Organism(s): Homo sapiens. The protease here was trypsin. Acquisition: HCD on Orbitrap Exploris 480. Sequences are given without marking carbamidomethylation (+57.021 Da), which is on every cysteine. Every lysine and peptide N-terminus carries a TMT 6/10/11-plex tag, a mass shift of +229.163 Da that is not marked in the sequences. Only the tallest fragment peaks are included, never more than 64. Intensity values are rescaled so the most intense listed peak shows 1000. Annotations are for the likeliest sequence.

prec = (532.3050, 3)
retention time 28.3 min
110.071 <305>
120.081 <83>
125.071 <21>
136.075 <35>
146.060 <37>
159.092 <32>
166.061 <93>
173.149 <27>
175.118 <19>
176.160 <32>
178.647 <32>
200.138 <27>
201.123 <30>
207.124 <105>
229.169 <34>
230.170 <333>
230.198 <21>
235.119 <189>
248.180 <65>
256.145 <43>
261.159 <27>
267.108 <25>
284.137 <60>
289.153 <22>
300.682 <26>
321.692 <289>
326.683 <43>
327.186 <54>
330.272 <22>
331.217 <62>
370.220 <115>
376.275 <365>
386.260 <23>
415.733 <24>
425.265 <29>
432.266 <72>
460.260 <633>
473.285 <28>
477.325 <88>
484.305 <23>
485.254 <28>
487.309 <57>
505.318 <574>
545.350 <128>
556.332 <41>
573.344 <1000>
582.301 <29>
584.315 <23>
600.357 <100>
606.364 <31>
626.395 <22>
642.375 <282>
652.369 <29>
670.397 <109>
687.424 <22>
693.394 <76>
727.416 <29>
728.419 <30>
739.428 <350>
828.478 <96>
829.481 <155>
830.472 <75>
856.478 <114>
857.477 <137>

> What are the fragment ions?
H immonium = 110.071 | W immonium = 159.092 | PH-CO internal = 207.124 | whole tag = 230.170 | PH internal = 235.119 | PW-CO internal = 256.145 | HE internal = 267.108 | PW internal = 284.137 | y3(2+) = 321.692 | b1 = 331.217 | y4(2+) = 370.220 | y1 = 376.275 | a2 = 432.266 | b2 = 460.260 | y2-H2O = 487.309 | y2 = 505.318 | a3 = 545.350 | b3 = 573.344 | y3 = 642.375 | b4 = 670.397 | y4 = 739.428 | a5 = 828.478 | b5 = 856.478

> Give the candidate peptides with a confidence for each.
TELPWPHEK, almost certain, 99%